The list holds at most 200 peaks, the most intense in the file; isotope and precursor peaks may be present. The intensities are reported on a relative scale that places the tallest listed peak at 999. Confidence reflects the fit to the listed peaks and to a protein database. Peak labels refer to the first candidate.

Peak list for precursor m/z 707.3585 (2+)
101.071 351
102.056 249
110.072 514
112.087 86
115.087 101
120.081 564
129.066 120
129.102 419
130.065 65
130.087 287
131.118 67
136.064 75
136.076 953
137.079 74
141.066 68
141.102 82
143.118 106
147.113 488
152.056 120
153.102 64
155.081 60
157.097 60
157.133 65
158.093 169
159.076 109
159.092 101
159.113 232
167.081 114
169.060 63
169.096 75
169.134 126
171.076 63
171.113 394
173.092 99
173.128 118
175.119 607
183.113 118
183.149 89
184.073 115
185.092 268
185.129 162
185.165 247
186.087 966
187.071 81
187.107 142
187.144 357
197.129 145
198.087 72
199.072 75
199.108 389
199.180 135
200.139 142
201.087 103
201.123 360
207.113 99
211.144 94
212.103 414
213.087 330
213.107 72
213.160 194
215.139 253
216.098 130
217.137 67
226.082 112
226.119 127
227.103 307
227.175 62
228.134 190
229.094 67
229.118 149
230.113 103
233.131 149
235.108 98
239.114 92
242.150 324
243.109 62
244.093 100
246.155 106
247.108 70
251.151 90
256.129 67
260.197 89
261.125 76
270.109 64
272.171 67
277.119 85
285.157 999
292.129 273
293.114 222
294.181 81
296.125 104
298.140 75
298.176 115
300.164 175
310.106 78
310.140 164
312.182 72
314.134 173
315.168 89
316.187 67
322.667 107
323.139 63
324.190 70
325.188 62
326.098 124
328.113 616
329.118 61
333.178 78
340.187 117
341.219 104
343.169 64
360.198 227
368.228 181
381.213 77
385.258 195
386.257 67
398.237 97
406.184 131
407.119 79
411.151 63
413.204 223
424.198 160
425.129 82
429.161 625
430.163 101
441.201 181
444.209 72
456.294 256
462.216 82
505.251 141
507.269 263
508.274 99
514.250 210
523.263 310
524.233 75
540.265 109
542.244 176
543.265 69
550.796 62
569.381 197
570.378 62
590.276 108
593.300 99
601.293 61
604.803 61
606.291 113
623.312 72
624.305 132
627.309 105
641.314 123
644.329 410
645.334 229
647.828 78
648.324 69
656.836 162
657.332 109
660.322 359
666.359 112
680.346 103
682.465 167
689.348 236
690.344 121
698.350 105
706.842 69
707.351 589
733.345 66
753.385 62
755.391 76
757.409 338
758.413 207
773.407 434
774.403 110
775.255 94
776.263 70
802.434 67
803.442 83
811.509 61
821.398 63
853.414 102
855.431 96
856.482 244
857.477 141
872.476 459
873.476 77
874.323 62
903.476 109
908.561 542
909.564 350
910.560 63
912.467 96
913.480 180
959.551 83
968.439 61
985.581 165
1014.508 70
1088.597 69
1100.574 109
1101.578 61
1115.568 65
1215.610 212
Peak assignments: 175.119: y1+; 246.155: y2+; 360.198: y3+; 507.269: y4+; 660.322: y5+; 773.407: y6+; 872.476: y7+; 1100.574: y9+; 550.796: y9++; 1215.610: y10+; 656.836: y11++; 199.108: b2+; 314.134: b3+; 429.161: b4+; 542.244: b5+; 641.314: b6+; 158.093: y1-NH3+; 343.169: y3-NH3+; 647.828: y11-H2O++; 296.125: b3-H2O+; 411.151: b4-H2O+; 524.233: b5-H2O+; 623.312: b6-H2O+; 171.113: a2+; 514.250: a5+; 698.350: p-H2O++; 328.113: PDD internal; 441.201: PDDI internal; 540.265: PDDIV internal; 110.072: imm H; 112.087: imm R-NH3; 120.081: imm F; 329.118: PDD internal iso1; 430.163: b4+ iso1; 508.274: y4+ iso1; 657.332: y11++ iso1; 873.476: y7+ iso1; 1101.578: y9+ iso1
Possible peptides:
- TPDDIVLH(+15.99)FNAR [fair]
Precursor neutral mass: 1412.702 Da

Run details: The study's record names Caenorhabditis elegans and Homo sapiens. For digestion, trypsin was used. The peptide ions were fragmented by HCD; the mass spectrometer was Q Exactive HF.